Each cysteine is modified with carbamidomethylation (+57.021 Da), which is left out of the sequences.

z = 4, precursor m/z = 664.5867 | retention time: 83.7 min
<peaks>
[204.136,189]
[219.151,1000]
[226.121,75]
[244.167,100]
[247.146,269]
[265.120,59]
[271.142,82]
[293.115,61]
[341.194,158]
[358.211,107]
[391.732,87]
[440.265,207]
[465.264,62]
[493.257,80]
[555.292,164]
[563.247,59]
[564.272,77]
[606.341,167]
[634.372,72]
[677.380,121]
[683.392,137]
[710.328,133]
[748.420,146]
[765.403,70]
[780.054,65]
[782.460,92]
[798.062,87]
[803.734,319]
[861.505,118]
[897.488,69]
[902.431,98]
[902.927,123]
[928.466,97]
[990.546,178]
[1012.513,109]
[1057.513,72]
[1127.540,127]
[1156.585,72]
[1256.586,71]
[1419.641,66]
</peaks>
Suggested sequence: FVAGLNHLAALEYEDDDVKDVHGK
P(correct): 99%
Mods: none
Mass error: +7.5 ppm
Explained intensity: 68%
Bond coverage: 14 of 23
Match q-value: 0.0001
Measured neutral mass: 2654.318 Da
Annotation:
204.14	y2
341.19	y3
440.27	y4
555.29	y5
683.39	y6
782.46	y7
391.73	y7(2+)
897.49	y8
1012.51	y9
1127.54	y10
564.27	y10(2+)
1256.59	y11
1419.64	y12
710.33	y12(2+)
902.43	y16(2+)
780.05	y21(3+)
803.73	y22(3+)
247.15	b2
219.15	a2
265.12	internal EY-CO
293.12	internal EY
902.93	y16(2+) isotope

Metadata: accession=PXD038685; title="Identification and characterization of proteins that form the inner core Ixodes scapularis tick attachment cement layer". Species listed for the study: Ixodes scapularis and Oryctolagus cuniculus. Sample conditions: extract: urea protein extract, trypsin digest. Digestion of the proteins employed trypsin. Analysis was carried out on Q Exactive HF.